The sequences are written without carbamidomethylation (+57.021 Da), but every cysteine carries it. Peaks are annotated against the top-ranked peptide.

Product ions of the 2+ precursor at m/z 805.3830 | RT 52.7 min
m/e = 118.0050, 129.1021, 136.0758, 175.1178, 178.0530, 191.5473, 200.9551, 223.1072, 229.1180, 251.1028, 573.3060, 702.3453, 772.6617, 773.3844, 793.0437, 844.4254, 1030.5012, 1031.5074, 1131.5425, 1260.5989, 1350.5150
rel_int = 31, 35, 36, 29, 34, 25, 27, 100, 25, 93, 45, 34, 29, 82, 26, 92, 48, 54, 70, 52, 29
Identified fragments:
y(1)+ +R 175.1178
y(5)+ 573.3060
y(6)+ +E 702.3453
y(7)+ +A 773.3844
y(8)+ +A 844.4254
y(9)+ +W 1030.5012
y(10)+ +T 1131.5425
y(11)+ +E 1260.5989
b(2)+ +SY 251.1028
a(2)+ 223.1072
VE internal 229.1180
imm(Y) 136.0758
y(9)+ M+1 1031.5074
Top hit: SYVETWAAENNIGR
Match probability: 0.99
Next best: nothing close
Modified residues: none; Calculated monoisotopic mass: 1608.7532 Da; Precursor error: -1.1 ppm; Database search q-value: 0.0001; Protein match: Fatty acid synthase subunit beta (ASPBRDRAFT_194025, A0A1L9UV02); Species: Aspergillus brasiliensis; Measured neutral mass: 1608.751 Da

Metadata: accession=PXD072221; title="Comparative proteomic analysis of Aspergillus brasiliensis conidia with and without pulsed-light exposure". The sample is from Aspergillus brasiliensis CBS 101740. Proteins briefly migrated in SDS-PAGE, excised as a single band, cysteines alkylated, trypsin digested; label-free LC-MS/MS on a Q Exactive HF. Recorded for this sample: strain: CBS 101740; material: conidia; treatment: pulsed light; dose: 1.24 J/cm2. Cleaved with trypsin. Instrument of acquisition: Q Exactive HF.